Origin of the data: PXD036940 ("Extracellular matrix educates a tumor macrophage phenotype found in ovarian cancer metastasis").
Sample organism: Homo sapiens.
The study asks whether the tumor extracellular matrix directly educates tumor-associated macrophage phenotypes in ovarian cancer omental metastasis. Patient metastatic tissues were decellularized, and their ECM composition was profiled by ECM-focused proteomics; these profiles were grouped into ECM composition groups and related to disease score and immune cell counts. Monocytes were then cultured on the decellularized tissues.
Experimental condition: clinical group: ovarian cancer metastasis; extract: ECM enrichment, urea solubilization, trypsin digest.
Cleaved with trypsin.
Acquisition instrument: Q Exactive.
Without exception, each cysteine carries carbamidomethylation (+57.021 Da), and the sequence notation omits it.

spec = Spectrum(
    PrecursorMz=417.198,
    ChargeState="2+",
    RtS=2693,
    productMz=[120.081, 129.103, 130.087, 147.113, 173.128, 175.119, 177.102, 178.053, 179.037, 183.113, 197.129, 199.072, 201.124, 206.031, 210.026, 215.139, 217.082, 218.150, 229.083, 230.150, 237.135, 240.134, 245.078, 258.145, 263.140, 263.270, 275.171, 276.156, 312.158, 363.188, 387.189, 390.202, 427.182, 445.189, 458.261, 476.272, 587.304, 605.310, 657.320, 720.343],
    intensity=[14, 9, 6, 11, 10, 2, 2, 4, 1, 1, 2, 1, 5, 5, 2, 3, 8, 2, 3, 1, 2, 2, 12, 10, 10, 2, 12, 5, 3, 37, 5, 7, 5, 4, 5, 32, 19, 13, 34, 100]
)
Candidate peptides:
* [Acetyl]-ADELSEK | 99%
Elemental formula: C34H56N8O16 | Monoisotopic mass: 832.3814 Da | Share of listed intensity explained: 70% | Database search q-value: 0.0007 | Protein's organism: Homo sapiens | Neutral mass: 832.381 Da
Ion assignments: 720.343 y6 | 363.188 y3 | 476.272 y4 | 587.304 y5-H2O | 605.310 y5 | 245.078 internal DE | 147.113 y1 | 258.145 y2-H2O | 173.128 internal LS-CO | 129.103 y1-H2O | 217.082 internal SE | 130.087 y1-NH3 | 276.156 y2 | 458.261 y4-H2O | 201.124 internal LS | 229.083 b2 | 199.072 internal SE-H2O | 183.113 internal LS-H2O